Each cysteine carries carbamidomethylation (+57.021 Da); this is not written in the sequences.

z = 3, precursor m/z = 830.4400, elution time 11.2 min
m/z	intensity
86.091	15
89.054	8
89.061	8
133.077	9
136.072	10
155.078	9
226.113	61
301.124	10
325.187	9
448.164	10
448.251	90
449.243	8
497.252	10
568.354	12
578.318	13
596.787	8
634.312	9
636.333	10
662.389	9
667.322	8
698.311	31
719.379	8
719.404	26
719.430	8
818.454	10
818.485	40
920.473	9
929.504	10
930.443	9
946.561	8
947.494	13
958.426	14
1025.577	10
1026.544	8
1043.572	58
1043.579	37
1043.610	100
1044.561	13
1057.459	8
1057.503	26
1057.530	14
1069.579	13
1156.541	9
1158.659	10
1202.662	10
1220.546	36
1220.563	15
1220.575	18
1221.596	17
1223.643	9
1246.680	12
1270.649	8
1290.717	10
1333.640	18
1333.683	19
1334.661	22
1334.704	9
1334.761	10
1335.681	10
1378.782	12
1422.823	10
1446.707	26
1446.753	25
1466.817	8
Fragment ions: 448.25 is y4, 818.49 is y8, 1043.58 is y10, 698.31 is b5, 719.40 is y7, 1446.71 is b11, 1057.50 is b8, 1333.64 is b10, 1220.56 is b9, 958.43 is b7, 1025.58 is y10-H2O, 448.16 is b3, 929.50 is y9-NH3, 497.25 is b4-CH4SO, 301.12 is b2, 634.31 is b5-CH4SO, 662.39 is y6, 325.19 is int. PQV, 667.32 is b10 2+, 1026.54 is y10-NH3
Proposed peptide: NWM[Oxidation]IHPYVYLIPQVGTLPGFK 99%
Modifications: oxidation on M3
Monoisotopic mass: 2488.2977 Da
Error: +0.2 ppm
Source protein: Outer membrane beta-barrel protein HofC (hofC, A0A0T6M6C4)
Taxon: Helicobacter pylori
Measured neutral mass: 2488.298 Da

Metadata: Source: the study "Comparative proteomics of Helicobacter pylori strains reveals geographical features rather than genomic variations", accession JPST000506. Sample details: organism: Helicobacter pylori. Digestion protease: trypsin.